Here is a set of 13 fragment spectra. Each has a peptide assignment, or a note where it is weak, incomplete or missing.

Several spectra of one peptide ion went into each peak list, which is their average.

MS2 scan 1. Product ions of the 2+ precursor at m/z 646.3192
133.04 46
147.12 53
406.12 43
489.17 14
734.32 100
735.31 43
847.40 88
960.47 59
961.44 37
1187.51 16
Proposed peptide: NGC(cam)LINLTSDGK
Posterior probability: 90%
Marked peaks:
ion	m/z
y7	734.32
y8	847.40
y9	960.47
y1	147.12
y7 13C	735.31
y4	406.12
y9 13C	961.44
y5-H2O	489.17

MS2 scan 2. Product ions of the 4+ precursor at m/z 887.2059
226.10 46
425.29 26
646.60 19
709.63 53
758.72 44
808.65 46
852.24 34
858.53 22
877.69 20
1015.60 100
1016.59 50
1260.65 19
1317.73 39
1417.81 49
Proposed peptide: NQSLTVQAHEGLIAALAQSPVTGMIASASHDNSVK
Posterior probability: 60%
Other candidates: none of these, 40%
Marked peaks:
ion	m/z
y10 or b20++	1015.60
y14++	709.63
y14	1417.81
b2-NH3	226.10
y15++ or b15-H2O++	758.72
b4-H2O	425.29
b12-H2O	1260.65

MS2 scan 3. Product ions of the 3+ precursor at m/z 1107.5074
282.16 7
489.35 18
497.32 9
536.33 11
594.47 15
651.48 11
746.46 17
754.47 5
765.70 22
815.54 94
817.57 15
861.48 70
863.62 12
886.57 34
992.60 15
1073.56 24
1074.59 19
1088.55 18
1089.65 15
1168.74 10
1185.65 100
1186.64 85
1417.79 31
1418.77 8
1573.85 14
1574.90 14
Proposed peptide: LYRPTDDPDLDDIAFSDDAPSDAPAGTAVDGK
Posterior probability: 90%
Marked peaks:
ion	m/z
y13	1185.65
y9	815.54
b7	861.48
y10	886.57
b9	1073.56
b13++	765.70
b9 13C	1074.59
y12	1088.55
y5	489.35
b6	746.46
y12 13C	1089.65
y17	1573.85
y17 13C	1574.90
b11++	651.48
b10-H2O or y13-NH3	1168.74

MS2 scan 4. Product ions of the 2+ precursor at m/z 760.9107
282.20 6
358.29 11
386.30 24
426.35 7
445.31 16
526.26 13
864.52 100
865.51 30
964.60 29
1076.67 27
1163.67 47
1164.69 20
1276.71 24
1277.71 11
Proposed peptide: LMLSLVADFQQQK
Posterior probability: 90%
Marked peaks:
ion	m/z
y7	864.52
y10	1163.67
y7 13C	865.51
y9	1076.67
y11	1276.71
y3-NH3	386.30
y10 13C	1164.69
b4	445.31
y11 13C	1277.71
b3	358.29

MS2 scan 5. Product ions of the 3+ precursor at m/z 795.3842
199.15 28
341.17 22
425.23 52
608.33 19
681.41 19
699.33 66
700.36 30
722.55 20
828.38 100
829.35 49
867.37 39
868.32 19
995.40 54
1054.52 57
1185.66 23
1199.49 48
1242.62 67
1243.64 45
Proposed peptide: NHVGDWGTQFGMLIEYLFEK
Posterior probability: 90%
Marked peaks:
ion	m/z
y6	828.38
y10	1242.62
y5	699.33
y8	1054.52
b9	995.40
y6 13C	829.35
b11	1199.49
y10 13C	1243.64
b8	867.37
y5 13C	700.36
y9	1185.66
y5-H2O++	341.17
b13++	722.55
y5-H2O	681.41
b8 13C	868.32

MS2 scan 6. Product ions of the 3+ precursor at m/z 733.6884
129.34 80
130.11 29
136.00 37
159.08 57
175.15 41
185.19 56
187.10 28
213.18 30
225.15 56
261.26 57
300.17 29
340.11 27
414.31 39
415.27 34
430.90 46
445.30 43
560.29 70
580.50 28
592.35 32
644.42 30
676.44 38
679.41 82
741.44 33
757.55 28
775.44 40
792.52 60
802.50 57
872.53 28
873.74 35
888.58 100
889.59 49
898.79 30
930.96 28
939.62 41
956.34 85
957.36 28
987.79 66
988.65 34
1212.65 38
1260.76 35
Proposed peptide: LVGGHYNFVSGEFLTW(ox)DNK
Posterior probability: 90%
Marked peaks:
ion	m/z
b8	888.58
y5	679.41
y6	792.52
y2	261.26
a2	185.19
b8 13C	889.59
y7	939.62
y10	1212.65
b12	1260.76
b7	741.44
y16+++	644.42
b2	213.18
y5++	340.11

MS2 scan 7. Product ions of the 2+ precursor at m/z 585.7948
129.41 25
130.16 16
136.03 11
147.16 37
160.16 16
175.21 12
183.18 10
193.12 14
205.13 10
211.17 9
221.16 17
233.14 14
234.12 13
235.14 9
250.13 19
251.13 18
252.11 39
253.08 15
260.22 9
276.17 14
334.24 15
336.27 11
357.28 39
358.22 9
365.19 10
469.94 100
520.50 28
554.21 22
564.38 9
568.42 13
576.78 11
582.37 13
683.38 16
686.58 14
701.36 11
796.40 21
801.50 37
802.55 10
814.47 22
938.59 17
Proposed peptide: MTHDESLPLK
Posterior probability: 99%
Marked peaks:
ion	m/z
y8++	469.94
y3	357.28
y1	147.16
y7	801.50
y9++	520.50
b7	814.47
b7-H2O	796.40
y8	938.59
b6-H2O	683.38
b2	233.14
y6	686.58
prec-H2O++	576.78
b6	701.36
y7 13C	802.55
a2	205.13
y2	260.22
y3 13C	358.22

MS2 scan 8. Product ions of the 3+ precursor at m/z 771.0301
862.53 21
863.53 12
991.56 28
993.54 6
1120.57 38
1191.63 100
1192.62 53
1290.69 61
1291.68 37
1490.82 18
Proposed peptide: MDVSSGPFSLVAEEDSDELRK
Posterior probability: 90%
Marked peaks:
ion	m/z
y10 or b12	1191.63
y11	1290.69
y9 or b11	1120.57
y11 13C	1291.68
y8	991.56
y7	862.53
y13	1490.82
y7 13C	863.53
a10	993.54

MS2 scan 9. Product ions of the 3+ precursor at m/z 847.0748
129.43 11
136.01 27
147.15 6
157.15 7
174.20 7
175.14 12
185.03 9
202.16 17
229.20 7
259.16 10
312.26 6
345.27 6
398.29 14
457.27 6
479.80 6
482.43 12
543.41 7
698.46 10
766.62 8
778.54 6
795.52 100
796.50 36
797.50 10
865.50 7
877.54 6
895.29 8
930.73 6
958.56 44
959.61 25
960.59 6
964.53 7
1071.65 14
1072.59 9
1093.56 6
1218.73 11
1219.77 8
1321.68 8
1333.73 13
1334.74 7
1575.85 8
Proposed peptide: NSGYSEQVVELDFLYPSEGIHR
Posterior probability: 99%
Marked peaks:
ion	m/z
y7	795.52
y8	958.56
y7 13C	796.50
immonium Y	136.01
y8 13C	959.61
b2	202.16
y9	1071.65
y7++	398.29
y11	1333.73
y4	482.43
y1	175.14
y10	1218.73
b3	259.16
y6	698.46
y9 13C	1072.59
y10 13C	1219.77
y13	1575.85
b12	1321.68
a2	174.20
y11 13C	1334.74
b9	964.53
b8	865.50
y7-NH3	778.54
y8++	479.80
b10	1093.56
y2	312.26

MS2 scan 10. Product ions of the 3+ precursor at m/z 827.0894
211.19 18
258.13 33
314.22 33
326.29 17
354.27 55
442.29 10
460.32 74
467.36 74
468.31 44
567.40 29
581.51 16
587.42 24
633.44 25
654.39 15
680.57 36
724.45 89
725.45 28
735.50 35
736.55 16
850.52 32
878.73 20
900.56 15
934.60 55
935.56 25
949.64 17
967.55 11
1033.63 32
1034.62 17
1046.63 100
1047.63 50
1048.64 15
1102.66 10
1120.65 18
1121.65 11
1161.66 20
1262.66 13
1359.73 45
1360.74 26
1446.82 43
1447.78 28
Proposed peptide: PAGQLPC(cam)PLVSPTDPVDFKPESK
Posterior probability: 99%
Marked peaks:
ion	m/z
y9	1046.63
b7	724.45
y4	460.32
b5	467.36
b9	934.60
b4	354.27
y9 13C	1047.63
y12	1359.73
y13	1446.82
y12++	680.57
y6	735.50
b10	1033.63
y7	850.52
y13 13C	1447.78
b7 13C	725.45
y12 13C	1360.74
b9 13C	935.56
y16++	878.73
y10	1161.66
b11	1120.65
y8	949.64
b10 13C	1034.62
a4	326.29
y6 13C	736.55
y10++	581.51
y11	1262.66
b11 13C	1121.65
b11-H2O	1102.66
y4-H2O	442.29

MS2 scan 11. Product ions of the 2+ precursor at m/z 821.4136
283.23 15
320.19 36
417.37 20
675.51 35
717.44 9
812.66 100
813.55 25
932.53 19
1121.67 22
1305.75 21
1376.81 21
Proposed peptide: QHANANMTVMLIGNK
Posterior probability: 60%
Other candidates: none of these, 40%
Marked peaks:
ion	m/z
prec-H2O++	812.66
b3-NH3	320.19
y6	675.51
y12	1305.75
y13	1376.81

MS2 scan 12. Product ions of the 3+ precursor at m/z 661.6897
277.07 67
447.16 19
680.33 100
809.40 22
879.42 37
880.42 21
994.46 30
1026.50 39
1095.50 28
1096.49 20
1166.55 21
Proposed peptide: LYIGLSGLATDAQTLYQR
Posterior probability: 90%
Marked peaks:
ion	m/z
y5	680.33
b2	277.07
y7	879.42
y8	994.46
y9	1095.50
y7 13C	880.42
y10	1166.55
y9 13C	1096.49
b4	447.16

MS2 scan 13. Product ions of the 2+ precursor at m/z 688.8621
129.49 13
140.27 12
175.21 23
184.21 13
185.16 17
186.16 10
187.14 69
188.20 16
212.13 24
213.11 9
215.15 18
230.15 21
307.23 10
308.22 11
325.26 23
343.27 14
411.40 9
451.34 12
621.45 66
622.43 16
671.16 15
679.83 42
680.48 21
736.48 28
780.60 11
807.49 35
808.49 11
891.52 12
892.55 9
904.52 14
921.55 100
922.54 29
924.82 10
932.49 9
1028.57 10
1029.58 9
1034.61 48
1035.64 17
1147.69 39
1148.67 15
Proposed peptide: QTLINADGIFER
Posterior probability: 99%
Marked peaks:
ion	m/z
y8	921.55
y5	621.45
y9	1034.61
prec-H2O++	679.83
y10	1147.69
y7	807.49
y8 13C	922.54
y6	736.48
b2-H2O	212.13
y1	175.21
b3-H2O	325.26
b2	230.15
y9 13C	1035.64
y5 13C	622.43
y10 13C	1148.67
b3	343.27
y8-NH3	904.52
y3	451.34
y7 13C	808.49

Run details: Species of origin: Zea mays. Fragmentation mode: HCD. Low-resolution MS/MS; allow 0.5 m/z on fragment masses.